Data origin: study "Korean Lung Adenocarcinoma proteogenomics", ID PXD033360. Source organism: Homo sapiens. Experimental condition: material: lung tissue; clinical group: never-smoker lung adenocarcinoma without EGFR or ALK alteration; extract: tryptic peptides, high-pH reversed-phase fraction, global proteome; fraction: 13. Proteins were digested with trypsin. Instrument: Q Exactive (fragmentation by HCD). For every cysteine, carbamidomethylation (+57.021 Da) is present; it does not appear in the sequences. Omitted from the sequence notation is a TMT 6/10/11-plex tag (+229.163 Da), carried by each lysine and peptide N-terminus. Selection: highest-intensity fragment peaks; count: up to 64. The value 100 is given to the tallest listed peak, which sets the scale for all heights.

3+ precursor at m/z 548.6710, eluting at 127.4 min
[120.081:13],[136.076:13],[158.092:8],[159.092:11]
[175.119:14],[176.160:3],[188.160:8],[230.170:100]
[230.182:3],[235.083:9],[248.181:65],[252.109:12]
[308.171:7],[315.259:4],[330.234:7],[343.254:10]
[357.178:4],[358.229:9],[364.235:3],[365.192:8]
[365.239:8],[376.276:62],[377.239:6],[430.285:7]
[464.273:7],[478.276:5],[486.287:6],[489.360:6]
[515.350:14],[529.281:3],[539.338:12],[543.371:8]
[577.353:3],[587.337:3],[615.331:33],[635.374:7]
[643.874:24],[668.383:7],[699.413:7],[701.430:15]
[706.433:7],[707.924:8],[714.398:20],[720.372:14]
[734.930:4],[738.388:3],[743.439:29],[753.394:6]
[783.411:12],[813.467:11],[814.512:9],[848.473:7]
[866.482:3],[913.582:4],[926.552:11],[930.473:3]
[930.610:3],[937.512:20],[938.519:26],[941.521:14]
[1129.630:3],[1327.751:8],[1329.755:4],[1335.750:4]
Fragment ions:
y1+ +K 376.28
y5+ 930.61
b1+ +Q 358.23
b2+ +Q 486.29
b3+ +E 615.33
b4+ +V 714.40
b5+ +V 813.47
b6+ +L 926.55
y3-NH3+ 701.43
y4-NH3+ 814.51
y5-NH3+ 913.58
y8-NH3++ 635.37
a1+ 330.23
a3+ 587.34
internal QEV 357.18
Imm-W 159.09
tag ion 230.17
Peptide: QQEVVLWRK
P(correct): 0.99
Modifications: only the fixed ones
Molecular formula: C70[13C]8H128N18[15N]2O18
Intensity explained: 40%
Bonds covered: 7 of 8
Organism: Homo sapiens